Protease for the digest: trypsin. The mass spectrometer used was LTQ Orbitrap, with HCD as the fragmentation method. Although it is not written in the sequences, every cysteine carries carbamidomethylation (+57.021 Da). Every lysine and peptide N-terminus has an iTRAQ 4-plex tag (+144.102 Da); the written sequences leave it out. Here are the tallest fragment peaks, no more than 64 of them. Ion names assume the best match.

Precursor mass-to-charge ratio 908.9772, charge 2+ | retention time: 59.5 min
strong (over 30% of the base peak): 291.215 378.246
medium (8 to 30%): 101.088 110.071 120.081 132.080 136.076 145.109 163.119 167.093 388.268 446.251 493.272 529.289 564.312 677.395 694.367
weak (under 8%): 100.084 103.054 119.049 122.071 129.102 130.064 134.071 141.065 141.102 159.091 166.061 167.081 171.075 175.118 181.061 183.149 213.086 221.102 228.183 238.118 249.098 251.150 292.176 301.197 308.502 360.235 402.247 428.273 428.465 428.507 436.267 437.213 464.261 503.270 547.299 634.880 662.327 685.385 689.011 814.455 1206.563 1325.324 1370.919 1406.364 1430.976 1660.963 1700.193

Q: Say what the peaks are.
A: 291.22 y1 +K; 378.25 y2 +S; 493.27 y3 +D; 564.31 y4 +A; 677.40 y5 +L; 814.46 y6 +H; 292.18 b1 +F; 464.26 b3 +AT; 360.24 y2-18; 446.25 b3-18; 547.30 b4-18; 694.37 b5-18; 436.27 a3; 251.15 internal HL; 437.21 internal HLAD; 110.07 imm(H); 120.08 imm(F); 136.08 imm(Y); 145.11 whole tag

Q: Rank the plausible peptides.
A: FATTFYQHLADSK, firm

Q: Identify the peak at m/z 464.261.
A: It is b3 at m/z 464.261: the first 3 residues (FAT), charge 1+.

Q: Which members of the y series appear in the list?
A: y1, y2, y3, y4, y5 and y6.